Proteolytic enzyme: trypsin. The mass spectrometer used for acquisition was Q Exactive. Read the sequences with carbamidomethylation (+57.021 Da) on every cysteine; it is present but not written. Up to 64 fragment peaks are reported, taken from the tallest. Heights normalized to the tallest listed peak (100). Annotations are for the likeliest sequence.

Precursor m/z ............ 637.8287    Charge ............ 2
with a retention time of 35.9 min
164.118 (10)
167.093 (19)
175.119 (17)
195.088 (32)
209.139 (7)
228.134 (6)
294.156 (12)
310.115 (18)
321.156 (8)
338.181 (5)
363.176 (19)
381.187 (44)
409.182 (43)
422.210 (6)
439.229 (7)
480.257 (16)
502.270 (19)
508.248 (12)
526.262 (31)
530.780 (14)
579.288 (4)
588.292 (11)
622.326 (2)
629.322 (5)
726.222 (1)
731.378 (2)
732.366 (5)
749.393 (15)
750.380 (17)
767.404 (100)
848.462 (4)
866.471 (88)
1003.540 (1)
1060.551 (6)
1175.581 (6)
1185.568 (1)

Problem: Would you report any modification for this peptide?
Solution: Yes. To be listed: deamidation on N2.

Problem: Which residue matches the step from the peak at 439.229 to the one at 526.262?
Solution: gap=87.033; residue=serine (S); residue mass=87.032

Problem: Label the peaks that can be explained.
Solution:
- y1 +R, 175.119
- y2 +Y, 338.181
- y3 +T, 439.229
- y4 +S, 526.262
- y6 +QL, 767.404
- y7 +V, 866.471
- y8^2 +H, 502.270
- y9 +G, 1060.551
- y9^2, 530.780
- y10 +N[Deamidated], 1175.581
- y10^2, 588.292
- b4, 409.182
- b5 +V, 508.248
- b7 +QL, 749.393
- y2-17, 321.156
- y6-17, 750.380
- y7-18, 848.462
- y10-18^2, 579.288
- b7-18, 731.378
- b7-17, 732.366
- a4, 381.187
- a5, 480.257
- int GH-28, 167.093
- int GH, 195.088
- int VQ, 228.134
- int GHV, 294.156
- int N[Deamidated]GH, 310.115

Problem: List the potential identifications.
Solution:
- VN[Deamidated]GHVQLSTYR | 0.99

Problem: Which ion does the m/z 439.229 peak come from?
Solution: m/z 439.229 is labelled y3, which refers to the last 3 residues (TYR), charge 1+.

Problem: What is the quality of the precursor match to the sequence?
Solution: Calculation gives m/z 637.8280, hence an error of +1.1 ppm.

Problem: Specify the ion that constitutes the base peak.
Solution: That's y6 at m/z 767.404, in other words the last 6 residues (QLSTYR), charge 1+.